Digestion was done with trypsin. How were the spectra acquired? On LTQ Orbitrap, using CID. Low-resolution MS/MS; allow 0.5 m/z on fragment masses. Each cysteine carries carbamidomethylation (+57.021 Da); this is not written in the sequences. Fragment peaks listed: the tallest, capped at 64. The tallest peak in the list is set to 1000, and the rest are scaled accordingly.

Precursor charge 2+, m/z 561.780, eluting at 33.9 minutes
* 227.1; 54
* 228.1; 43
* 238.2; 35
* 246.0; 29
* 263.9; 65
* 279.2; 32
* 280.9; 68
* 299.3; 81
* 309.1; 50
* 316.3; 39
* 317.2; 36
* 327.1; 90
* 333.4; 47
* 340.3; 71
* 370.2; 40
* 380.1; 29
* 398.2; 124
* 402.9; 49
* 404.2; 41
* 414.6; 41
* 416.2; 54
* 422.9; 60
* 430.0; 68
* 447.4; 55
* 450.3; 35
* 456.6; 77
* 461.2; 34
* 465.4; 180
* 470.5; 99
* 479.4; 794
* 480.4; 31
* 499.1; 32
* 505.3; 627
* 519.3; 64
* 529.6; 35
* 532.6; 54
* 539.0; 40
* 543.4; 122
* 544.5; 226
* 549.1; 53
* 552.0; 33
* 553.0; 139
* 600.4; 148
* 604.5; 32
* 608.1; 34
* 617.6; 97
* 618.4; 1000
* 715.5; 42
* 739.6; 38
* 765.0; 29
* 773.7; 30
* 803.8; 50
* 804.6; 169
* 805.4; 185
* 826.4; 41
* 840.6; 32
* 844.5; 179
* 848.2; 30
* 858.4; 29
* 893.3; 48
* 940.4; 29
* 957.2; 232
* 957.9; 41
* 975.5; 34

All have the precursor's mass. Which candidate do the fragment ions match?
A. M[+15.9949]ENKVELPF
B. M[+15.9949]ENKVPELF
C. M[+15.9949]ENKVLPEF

Final answer: B, M[+15.9949]ENKVPELF.

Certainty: 99%
Fragment matches: y_2 (279.2); y_4 (505.3); y_5 (604.5); y_8 (975.5); b_4 (519.3); b_5 (618.4); b_7 (844.5); b_5-H2O (600.4); b_7-H2O (826.4); b_8-NH3 (940.4); b_8++ or y_8-H2O++ (479.4); prec-H2O++ (553.0)